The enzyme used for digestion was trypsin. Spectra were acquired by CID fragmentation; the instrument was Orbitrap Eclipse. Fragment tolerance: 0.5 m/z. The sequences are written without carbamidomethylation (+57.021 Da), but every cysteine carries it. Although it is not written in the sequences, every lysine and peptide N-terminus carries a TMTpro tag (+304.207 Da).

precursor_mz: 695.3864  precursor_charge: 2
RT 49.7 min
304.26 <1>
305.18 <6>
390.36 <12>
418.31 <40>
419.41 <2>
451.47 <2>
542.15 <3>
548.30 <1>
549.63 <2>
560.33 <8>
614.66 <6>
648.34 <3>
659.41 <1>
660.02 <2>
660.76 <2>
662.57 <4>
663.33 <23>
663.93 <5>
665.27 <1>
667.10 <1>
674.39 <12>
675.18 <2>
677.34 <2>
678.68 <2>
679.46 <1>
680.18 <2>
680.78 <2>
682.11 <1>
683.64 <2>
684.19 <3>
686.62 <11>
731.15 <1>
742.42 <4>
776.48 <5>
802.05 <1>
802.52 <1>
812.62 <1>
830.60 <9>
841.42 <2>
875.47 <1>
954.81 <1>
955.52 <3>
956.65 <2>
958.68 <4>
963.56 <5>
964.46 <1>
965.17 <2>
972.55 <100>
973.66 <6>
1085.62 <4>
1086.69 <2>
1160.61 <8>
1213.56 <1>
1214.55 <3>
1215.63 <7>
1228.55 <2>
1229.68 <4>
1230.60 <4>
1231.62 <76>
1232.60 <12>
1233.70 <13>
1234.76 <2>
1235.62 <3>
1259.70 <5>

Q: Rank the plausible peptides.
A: LPVSEQQER
Assignment confidence: 99%
Alternatives: n/a

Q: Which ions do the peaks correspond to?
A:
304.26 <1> ?
305.18 <6> ?
390.36 <12> a1
418.31 <40> b1
419.41 <2> b1+i
451.47 <2> ?
542.15 <3> ?
548.30 <1> ?
549.63 <2> ?
560.33 <8> y4
614.66 <6> b3
648.34 <3> ?
659.41 <1> ?
660.02 <2> ?
660.76 <2> ?
662.57 <4> ?
663.33 <23> ?
663.93 <5> ?
665.27 <1> ?
667.10 <1> ?
674.39 <12> ?
675.18 <2> ?
677.34 <2> ?
678.68 <2> ?
679.46 <1> ?
680.18 <2> ?
680.78 <2> ?
682.11 <1> ?
683.64 <2> ?
684.19 <3> ?
686.62 <11> parent-H2O(2+)
731.15 <1> ?
742.42 <4> ?
776.48 <5> y6
802.05 <1> ?
802.52 <1> ?
812.62 <1> ?
830.60 <9> b5
841.42 <2> ?
875.47 <1> ?
954.81 <1> ?
955.52 <3> y8-NH3
956.65 <2> y8-NH3+i
958.68 <4> b6
963.56 <5> ?
964.46 <1> ?
965.17 <2> ?
972.55 <100> y8
973.66 <6> y8+i
1085.62 <4> ?
1086.69 <2> ?
1160.61 <8> ?
1213.56 <1> ?
1214.55 <3> ?
1215.63 <7> b8
1228.55 <2> ?
1229.68 <4> ?
1230.60 <4> ?
1231.62 <76> ?
1232.60 <12> ?
1233.70 <13> ?
1234.76 <2> ?
1235.62 <3> ?
1259.70 <5> ?

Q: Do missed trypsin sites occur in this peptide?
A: There are none.